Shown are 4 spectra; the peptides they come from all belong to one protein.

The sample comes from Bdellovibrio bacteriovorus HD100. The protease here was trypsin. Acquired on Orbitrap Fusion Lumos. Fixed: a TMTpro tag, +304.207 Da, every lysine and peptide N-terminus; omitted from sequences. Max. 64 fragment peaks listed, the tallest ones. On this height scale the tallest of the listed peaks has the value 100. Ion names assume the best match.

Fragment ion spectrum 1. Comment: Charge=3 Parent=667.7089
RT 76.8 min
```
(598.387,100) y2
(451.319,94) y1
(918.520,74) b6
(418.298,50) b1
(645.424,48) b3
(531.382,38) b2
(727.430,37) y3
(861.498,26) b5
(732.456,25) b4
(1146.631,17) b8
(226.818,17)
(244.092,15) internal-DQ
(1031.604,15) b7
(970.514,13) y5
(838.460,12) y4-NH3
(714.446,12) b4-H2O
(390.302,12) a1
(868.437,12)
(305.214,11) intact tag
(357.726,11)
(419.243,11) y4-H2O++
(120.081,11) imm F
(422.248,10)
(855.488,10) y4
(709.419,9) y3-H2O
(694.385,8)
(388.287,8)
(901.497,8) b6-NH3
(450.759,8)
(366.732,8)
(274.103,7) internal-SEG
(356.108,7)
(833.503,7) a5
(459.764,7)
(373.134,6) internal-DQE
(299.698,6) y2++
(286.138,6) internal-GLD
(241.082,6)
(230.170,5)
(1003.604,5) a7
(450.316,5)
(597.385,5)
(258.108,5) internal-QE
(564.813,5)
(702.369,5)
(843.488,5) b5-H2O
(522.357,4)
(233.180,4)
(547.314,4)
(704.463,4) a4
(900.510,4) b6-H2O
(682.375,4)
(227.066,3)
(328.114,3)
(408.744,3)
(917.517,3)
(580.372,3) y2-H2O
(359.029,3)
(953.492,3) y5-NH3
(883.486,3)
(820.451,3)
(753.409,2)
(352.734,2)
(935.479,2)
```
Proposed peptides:
1. ILNSEGLDQEFK | 0.99

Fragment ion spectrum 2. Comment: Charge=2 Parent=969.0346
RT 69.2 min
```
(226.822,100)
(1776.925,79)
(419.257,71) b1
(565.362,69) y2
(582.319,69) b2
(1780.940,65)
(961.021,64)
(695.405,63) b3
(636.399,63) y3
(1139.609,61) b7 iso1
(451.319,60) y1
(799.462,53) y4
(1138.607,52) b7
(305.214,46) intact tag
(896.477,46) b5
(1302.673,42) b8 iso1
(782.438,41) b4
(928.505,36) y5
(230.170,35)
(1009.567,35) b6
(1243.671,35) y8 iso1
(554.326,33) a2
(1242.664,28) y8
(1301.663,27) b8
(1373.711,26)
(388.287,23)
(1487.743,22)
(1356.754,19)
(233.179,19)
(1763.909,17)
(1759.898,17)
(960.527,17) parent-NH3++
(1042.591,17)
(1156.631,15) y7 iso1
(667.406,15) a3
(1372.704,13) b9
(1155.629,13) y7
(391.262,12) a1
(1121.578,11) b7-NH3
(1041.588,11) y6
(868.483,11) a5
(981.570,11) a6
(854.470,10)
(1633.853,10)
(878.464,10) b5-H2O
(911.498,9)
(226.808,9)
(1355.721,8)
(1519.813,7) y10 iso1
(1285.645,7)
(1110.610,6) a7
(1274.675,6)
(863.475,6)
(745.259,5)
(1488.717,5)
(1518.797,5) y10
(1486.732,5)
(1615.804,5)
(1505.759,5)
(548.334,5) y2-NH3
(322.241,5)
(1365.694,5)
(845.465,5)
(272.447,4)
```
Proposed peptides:
1. NYLSNLEYANK | 0.99

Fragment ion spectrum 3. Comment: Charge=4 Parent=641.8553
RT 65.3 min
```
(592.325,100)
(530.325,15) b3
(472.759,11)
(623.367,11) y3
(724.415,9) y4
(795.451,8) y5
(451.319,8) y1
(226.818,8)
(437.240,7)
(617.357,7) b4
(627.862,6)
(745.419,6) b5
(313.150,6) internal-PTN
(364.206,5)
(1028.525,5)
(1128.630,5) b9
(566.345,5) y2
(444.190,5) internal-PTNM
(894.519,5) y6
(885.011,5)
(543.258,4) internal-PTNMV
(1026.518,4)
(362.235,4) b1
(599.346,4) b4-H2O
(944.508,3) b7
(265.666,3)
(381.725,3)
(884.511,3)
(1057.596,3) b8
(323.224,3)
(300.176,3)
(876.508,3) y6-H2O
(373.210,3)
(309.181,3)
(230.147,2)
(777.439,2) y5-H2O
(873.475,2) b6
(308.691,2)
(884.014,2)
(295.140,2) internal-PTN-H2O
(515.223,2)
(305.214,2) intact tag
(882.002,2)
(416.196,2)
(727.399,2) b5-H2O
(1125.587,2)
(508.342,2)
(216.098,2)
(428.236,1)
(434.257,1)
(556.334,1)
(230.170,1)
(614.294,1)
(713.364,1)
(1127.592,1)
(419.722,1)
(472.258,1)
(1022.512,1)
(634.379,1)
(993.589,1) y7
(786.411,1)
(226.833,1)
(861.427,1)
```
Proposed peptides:
1. GPASQQAIAPTNMVVATGDK | 0.99

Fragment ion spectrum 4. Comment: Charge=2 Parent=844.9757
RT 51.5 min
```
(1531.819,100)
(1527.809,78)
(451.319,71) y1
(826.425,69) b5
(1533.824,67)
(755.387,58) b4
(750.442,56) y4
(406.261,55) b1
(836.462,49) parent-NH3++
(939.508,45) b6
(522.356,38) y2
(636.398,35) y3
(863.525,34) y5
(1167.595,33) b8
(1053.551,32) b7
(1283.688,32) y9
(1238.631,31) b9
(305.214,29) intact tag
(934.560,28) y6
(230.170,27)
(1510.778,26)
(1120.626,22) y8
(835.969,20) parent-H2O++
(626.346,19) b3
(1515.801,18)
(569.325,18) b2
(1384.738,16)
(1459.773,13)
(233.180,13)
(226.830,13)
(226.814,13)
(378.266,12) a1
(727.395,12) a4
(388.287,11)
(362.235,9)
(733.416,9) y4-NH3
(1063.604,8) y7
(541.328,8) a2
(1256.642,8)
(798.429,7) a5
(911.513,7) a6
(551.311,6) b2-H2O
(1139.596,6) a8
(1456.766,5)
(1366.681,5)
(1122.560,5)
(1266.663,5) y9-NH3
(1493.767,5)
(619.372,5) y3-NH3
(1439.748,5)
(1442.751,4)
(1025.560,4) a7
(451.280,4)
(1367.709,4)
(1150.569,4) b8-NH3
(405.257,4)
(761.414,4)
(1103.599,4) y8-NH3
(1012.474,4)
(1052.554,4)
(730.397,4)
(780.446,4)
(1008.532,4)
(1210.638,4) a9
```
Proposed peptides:
1. TYGEALNNAK | 0.99

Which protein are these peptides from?
Putative inactivated Zn-dependent peptidase, PMBA ortholog (pmbA, Q6MPA0).

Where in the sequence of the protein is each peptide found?
TYGEALNNAK (78-87), ILNSEGLDQEFK (157-168), NYLSNLEYANK (310-320), GPASQQAIAPTNMVVATGDK (332-351).

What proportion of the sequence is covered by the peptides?
Coverage 12% (53/447 residues).